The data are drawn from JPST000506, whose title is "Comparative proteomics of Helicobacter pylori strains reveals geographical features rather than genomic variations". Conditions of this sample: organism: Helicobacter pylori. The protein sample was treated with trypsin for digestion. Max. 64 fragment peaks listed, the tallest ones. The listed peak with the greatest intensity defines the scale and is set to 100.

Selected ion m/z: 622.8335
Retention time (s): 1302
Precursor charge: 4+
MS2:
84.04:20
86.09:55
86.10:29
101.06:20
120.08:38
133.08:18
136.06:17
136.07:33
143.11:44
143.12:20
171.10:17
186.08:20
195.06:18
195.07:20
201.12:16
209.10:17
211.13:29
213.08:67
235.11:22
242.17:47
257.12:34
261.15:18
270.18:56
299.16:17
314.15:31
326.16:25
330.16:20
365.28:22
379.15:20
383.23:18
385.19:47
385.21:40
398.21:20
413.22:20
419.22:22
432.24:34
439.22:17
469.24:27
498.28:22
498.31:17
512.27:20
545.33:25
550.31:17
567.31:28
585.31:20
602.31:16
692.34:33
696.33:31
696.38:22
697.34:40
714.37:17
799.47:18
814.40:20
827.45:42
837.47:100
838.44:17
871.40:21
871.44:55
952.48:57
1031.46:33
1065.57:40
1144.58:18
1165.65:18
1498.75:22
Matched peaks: y3 +HNK = 398.21, y4 +A = 469.24, y8 = 837.47, y9 +D = 952.48, y10 +I = 1065.57, b2 +[Carbamidomethyl]-IV = 270.18, b3 +D = 385.21, b4 +L = 498.28, b6 +SE = 714.37, b7 +I = 827.45, b5-H2O = 567.31, int NAQ = 314.15, int NAQV = 413.22
Candidate peptides:
  [Carbamidomethyl]-IVDLSEIIANAQVIDPSALAHNK (0.40)